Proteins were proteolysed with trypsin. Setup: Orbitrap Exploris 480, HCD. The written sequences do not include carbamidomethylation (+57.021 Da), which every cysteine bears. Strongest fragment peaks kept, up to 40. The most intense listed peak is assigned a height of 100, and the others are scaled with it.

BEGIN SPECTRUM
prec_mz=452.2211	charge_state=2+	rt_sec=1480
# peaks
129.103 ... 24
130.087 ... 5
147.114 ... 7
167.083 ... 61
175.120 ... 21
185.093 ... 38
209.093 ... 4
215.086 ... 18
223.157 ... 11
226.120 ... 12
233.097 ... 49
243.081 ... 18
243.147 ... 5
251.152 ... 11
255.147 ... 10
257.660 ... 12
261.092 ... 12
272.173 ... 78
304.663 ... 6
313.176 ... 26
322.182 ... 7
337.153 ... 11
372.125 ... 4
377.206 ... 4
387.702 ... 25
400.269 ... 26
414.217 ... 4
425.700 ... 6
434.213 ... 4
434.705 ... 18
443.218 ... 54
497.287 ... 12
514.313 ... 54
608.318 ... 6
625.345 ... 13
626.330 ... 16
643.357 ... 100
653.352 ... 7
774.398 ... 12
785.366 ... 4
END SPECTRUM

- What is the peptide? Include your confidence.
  {"EMENKPR": 0.99}

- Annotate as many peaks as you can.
  175.120 y1
233.097 a2
243.081 b2-H2O
243.147 int NK
255.147 y2-NH3
257.660 y4++
261.092 b2
272.173 y2
313.176 y5-H2O++
322.182 y5++
372.125 b3-H2O
387.702 y6++
400.269 y3
443.218 prec-H2O++
497.287 y4-NH3
514.313 y4
625.345 y5-H2O
626.330 y5-NH3
643.357 y5
774.398 y6

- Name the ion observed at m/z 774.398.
  Identity of m/z 774.398: y6 - the last 6 residues (MENKPR), charge 1+.

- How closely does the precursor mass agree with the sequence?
  m/z (calc) = 452.2213; error = -0.4 ppm.